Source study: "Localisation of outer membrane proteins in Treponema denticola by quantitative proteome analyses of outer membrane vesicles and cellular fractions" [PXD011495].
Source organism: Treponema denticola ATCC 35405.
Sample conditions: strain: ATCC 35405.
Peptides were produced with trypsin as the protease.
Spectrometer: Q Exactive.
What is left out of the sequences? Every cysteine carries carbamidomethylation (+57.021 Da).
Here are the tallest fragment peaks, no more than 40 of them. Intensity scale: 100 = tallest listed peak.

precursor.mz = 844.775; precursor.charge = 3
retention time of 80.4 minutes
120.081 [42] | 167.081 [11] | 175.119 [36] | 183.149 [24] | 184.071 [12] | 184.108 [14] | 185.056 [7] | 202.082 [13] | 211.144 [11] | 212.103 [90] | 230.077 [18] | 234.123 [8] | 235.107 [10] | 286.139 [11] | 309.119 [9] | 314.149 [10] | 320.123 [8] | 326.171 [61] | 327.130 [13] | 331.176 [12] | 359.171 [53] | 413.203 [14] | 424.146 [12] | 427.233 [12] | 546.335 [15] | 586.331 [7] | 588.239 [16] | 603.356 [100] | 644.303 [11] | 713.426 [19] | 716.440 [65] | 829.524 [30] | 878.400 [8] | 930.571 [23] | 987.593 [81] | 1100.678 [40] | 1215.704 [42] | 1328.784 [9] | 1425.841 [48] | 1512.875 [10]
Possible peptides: {"NDPNFLGDFSPIDLGTLIGGSVKR": "99%"}
Modifications: none | Calculated monoisotopic mass: 2531.3020 Da | Bonds covered: 15 of 23 | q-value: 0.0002 | Taxon: Treponema denticola | Residues whose order the peaks leave open: N1-D2, N4-F5, L6-F9, G20-K23
Matched peaks: {"y1": 175.12, "y5": 546.34, "y6": 603.36, "y7": 716.44, "y8": 829.52, "y9": 930.57, "y10": 987.59, "y11": 1100.68, "y12": 1215.70, "y13": 1328.78, "y14": 1425.84, "y14++": 713.43, "y15": 1512.88, "b2": 230.08, "b3": 327.13, "b5": 588.24, "y6-NH3": 586.33, "b3-H2O": 309.12, "b4-NH3": 424.15, "a2": 202.08, "internal PI-CO": 183.15, "internal PN-CO": 184.11, "internal PI": 211.14, "internal PN": 212.10, "internal FS": 235.11, "internal LGD": 286.14, "internal GDF": 320.12, "internal PID": 326.17, "internal PNF": 359.17, "internal SPID": 413.20, "internal PNFLGD": 644.30, "F immonium": 120.08}